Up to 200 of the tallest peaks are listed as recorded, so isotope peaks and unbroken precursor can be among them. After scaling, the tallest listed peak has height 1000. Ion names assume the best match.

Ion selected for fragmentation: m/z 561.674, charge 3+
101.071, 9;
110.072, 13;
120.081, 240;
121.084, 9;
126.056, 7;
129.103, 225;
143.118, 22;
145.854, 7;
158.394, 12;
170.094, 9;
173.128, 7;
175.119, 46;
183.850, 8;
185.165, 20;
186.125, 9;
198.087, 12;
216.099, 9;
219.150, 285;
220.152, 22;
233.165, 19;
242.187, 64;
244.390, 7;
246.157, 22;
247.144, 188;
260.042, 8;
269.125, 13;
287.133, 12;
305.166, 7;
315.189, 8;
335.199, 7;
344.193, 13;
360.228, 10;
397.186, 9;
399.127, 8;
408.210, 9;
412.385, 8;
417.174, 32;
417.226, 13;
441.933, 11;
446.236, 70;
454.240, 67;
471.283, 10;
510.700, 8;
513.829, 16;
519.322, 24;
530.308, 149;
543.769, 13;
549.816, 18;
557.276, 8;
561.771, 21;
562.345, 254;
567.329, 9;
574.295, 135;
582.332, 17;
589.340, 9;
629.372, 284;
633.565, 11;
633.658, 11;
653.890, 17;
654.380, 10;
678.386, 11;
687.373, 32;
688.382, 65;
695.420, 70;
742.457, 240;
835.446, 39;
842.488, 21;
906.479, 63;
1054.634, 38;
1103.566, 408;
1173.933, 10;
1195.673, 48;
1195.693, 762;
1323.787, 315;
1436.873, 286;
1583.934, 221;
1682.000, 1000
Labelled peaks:
- Imm-Q, 101.071
- Imm-F, 120.081
- Imm-F isotope, 121.084
- y1, 175.119
- GK internal, 186.125
- a2, 219.150
- a2 isotope, 220.152
- IK internal, 242.187
- b2, 247.144
- PGN internal, 269.125
- y5²⁺, 315.189
- b3, 360.228
- y3, 417.226
- y12³⁺, 441.933
- PGNGK internal, 454.240
- b9²⁺, 471.283
- y4, 530.308
- y10²⁺, 549.816
- PGNGKI internal, 567.329
- y5, 629.372
- y12-NH3²⁺, 653.890
- y6, 742.457
- b10, 1054.634
- y11, 1195.693
- y12, 1323.787
- y13, 1436.873
- y14, 1583.934
Best match: VFIKPGNGKIVINQR
Estimated probability: 0.99
Could also be: none
Modifications: none; Chemical formula: C77H131N23O19; Theoretical neutral mass: 1681.9992 Da; Protein: Small ribosomal subunit protein uS9 (rpsI, P0A7X5); Location: 19-33; Observed mass: 1682.000 Da

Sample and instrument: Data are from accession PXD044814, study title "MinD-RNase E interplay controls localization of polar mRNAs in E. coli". The origin of the sample is Escherichia coli. Conditions of this sample: strain: chi1488 (minicell-producing); material: minicells (cell poles); extract: anti-GFP pull-down of MS2-GFP-bound RNA, on-bead tryptic digest. The peptides come from proteins digested with trypsin. MS used: Q Exactive Plus. Fragments with a clear isotope pattern were recalculated as singly charged ions.